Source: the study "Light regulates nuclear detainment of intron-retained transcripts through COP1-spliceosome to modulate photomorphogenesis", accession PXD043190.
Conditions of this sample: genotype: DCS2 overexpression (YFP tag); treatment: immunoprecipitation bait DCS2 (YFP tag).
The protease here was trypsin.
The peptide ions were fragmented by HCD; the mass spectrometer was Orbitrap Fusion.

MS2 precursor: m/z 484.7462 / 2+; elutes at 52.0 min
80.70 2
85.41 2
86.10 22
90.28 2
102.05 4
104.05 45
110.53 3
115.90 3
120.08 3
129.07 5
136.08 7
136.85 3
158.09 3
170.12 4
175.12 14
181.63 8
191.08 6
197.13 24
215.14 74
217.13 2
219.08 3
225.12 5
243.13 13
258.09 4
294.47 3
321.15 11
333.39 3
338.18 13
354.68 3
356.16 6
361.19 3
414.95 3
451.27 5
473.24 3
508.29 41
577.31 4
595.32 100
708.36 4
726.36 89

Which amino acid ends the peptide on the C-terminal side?
Arginine, i.e. R.

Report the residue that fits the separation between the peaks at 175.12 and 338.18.
With a residue mass of 163.06, tyrosine (Y) matches the gap of 163.06.

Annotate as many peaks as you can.
595.32 (y5); 726.36 (y6); 215.14 (a2); 104.05 (immonium M); 508.29 (y4); 86.10 (immonium L/I); 175.12 (y1); 338.18 (y2); 243.13 (b2); 321.15 (y2-NH3); 136.08 (immonium Y); 191.08 (internal MS-CO); 356.16 (b3-H2O); 225.12 (b2-H2O); 451.27 (y3); 577.31 (y5-H2O); 102.05 (a1); 354.68 (y6-H2O++); 158.09 (y1-NH3); 219.08 (internal MS)

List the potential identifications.
EIMSGLYR [confident]